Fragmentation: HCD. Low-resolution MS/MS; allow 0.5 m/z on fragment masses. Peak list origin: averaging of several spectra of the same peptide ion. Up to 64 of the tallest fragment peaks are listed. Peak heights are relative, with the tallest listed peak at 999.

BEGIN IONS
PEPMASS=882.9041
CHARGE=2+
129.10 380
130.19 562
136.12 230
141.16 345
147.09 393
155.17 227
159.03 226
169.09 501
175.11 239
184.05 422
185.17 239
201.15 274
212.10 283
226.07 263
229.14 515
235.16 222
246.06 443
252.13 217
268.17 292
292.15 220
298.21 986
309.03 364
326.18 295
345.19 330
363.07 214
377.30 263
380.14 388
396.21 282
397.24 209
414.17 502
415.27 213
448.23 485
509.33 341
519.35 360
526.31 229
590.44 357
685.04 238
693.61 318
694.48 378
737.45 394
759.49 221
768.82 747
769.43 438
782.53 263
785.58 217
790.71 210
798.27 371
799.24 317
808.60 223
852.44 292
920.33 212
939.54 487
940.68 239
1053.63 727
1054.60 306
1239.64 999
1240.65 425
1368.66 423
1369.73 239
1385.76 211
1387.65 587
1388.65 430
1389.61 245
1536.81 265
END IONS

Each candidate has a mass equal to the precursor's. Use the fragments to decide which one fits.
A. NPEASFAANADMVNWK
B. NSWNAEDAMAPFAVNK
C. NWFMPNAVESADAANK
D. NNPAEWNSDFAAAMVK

D (NNPAEWNSDFAAAMVK). Number of matched b and y ions: 2 for A, 2 for B, 3 for C and 20 for D.

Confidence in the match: secure, 99%
Peak labels: y(1)+ = 147.09 | y(3)+ = 377.30 | y(4)+ = 448.23 | y(5)+ = 519.35 | y(6)+ = 590.44 | y(7)+ = 737.45 | y(8)+ = 852.44 | y(9)+ = 939.54 | y(10)+ = 1053.63 | y(11)+ = 1239.64 | y(12)+ = 1368.66 | y(12)++ = 685.04 | y(14)+ = 1536.81 | y(14)++ = 768.82 | b(2)+ = 229.14 | b(3)+ = 326.18 | b(4)+ = 397.24 | b(5)+ = 526.31 | y(1)-H2O+ = 129.10 | b(2)-NH3+ = 212.10 | b(4)-NH3+ = 380.14 | b(5)-NH3+ = 509.33 | a(2)+ = 201.15 | a(3)+ = 298.21 | W immonium = 159.03 | y(9)+ M+1 = 940.68 | y(10)+ M+1 = 1054.60 | y(11)+ M+1 = 1240.65 | y(12)+ M+1 = 1369.73